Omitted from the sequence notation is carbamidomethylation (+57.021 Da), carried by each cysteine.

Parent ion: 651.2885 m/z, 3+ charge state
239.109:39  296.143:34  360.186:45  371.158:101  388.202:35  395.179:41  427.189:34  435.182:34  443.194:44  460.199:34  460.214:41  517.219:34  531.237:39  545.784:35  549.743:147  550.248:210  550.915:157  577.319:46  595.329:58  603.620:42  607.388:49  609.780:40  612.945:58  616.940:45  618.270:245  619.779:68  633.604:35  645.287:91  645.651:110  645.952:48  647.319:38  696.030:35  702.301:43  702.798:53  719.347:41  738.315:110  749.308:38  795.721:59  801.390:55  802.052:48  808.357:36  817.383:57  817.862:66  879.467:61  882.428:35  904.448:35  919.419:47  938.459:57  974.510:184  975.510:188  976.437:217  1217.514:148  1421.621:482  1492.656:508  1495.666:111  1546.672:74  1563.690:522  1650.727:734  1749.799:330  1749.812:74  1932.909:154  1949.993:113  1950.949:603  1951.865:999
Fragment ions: b4-H2O (371.158), internal AWH (395.179), b5 (460.199), b6 (531.237), y9++ (549.743), y14+++ (550.915), y16+++ (612.945), y10++ (618.270), parent-H2O+++ (645.287), y11-H2O++ (702.301), y11-NH3++ (702.798), y6 (719.347), y12-NH3++ (738.315), y10-H2O (1217.514), y11 (1421.621), y12 (1492.656), y13-NH3 (1546.672), y13 (1563.690), y14 (1650.727), y15 (1749.799)
Sequence: DSVSAAWHTYDTDRDGR
P(correct): 99%
Other possibilities: none
Formula: C81H118N26O31 | Mass error: -1.0 ppm | Source protein: Reticulocalbin-3 (Rcn3, Q8BH97)

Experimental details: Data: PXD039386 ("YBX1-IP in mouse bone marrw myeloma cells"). The analysed material came from Mus musculus. The sample: material: bone marrow myeloma cells; treatment: immunoprecipitation with anti-YBX1 antibody; extract: YBX1 immunoprecipitate, in-gel trypsin digest. Digestion enzyme: trypsin. Tandem mass spectra were obtained on Q Exactive HF by means of CID fragmentation.